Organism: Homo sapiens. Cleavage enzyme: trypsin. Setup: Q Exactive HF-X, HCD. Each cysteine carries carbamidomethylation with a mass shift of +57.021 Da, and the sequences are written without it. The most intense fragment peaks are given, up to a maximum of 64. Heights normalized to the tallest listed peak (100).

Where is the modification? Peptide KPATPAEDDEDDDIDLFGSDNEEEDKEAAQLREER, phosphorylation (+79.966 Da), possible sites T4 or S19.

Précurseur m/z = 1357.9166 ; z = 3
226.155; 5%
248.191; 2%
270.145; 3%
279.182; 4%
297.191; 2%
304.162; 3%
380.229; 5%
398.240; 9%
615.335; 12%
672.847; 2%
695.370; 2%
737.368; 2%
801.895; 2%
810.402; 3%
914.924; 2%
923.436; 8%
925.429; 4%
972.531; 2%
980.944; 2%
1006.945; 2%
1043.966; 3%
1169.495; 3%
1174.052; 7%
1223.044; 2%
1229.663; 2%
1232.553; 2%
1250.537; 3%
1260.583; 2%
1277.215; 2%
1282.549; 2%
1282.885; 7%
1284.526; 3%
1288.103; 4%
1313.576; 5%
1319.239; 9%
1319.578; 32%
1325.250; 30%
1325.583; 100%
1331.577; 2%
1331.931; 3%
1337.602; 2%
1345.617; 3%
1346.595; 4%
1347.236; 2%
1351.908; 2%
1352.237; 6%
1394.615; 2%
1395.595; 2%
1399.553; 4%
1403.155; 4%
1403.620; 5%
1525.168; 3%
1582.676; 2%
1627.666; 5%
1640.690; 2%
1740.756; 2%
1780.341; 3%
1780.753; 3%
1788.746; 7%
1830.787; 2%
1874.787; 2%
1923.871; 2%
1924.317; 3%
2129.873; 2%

So it is S19: KPATPAEDDEDDDIDLFGS(+79.97)DNEEEDKEAAQLREER. The fragment evidence, b_4 at 398.240, b_9 at 925.429 and b_15 at 1627.666, agrees with S19 but not with T4.

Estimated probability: 99%
Peak labels: {"1325.583": "precursor-H3PO4³⁺ M+1", "1325.250": "precursor-H3PO4³⁺", "615.335": "y_10²⁺", "398.240": "b_4", "923.436": "y_15²⁺", "1174.052": "y_20-H3PO4²⁺", "1788.746": "y_31-H3PO4²⁺", "1352.237": "precursor-NH3³⁺", "226.155": "b_2", "380.229": "b_4-H2O", "1627.666": "b_15", "1288.103": "y_22-H3PO4²⁺", "279.182": "b_3-H2O", "925.429": "b_9", "1399.553": "b_13", "1169.495": "b_11", "1345.617": "y_23-H3PO4²⁺", "270.145": "PAT internal", "810.402": "b_8", "304.162": "y_2", "1284.526": "b_12", "1043.966": "y_18-H3PO4²⁺", "1525.168": "y_26-H3PO4²⁺", "1229.663": "y_10", "1582.676": "y_27-H3PO4²⁺", "1740.756": "b_16", "1223.044": "y_20²⁺", "672.847": "y_11²⁺", "972.531": "y_8", "1874.787": "y_33-H3PO4²⁺", "980.944": "y_16²⁺", "737.368": "y_12²⁺", "801.895": "y_13²⁺", "297.191": "b_3", "1351.908": "precursor-H2O³⁺", "914.924": "y_15-NH3²⁺", "1394.615": "y_23²⁺", "695.370": "b_7"}